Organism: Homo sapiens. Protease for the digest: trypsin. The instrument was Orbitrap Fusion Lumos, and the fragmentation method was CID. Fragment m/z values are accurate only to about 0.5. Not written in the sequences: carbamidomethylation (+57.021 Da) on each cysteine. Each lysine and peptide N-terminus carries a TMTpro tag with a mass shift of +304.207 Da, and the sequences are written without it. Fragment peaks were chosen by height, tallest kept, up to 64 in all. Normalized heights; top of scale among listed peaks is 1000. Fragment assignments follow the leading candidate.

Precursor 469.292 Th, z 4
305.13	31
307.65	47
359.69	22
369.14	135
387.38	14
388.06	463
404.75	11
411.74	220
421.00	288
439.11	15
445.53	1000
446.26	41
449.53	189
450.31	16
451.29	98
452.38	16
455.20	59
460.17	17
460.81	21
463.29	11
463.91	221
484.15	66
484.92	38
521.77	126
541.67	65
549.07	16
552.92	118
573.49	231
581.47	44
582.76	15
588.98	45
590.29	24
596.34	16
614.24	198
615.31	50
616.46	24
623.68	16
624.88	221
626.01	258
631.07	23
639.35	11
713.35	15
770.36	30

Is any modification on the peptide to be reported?
Modifications to report: none.

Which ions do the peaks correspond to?
| m/z | ion |
|---|---|
| 451.29 | y1 +K |
| 614.24 | y2 +Y |
| 307.65 | y2^2 |
| 770.36 | y4 +GV |
| 552.92 | b4^2 |
| 581.47 | b5^2 +G |
| 388.06 | b5^3 |
| 631.07 | b6^2 +V |
| 421.00 | b6^3 |
| 369.14 | b1^2 or b4^3 |
| 452.38 | y1 13C |
| 615.31 | y2 13C |

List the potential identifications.
KMVHGVYK - confident, 98%

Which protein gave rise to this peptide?
NADH dehydrogenase [ubiquinone] 1 beta subcomplex subunit 6 (NDUFB6, O95139), residues 59 to 66.

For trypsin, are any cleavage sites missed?
Missed cleavages: 1; C-terminal to K1.

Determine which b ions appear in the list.
b4, b5 and b6.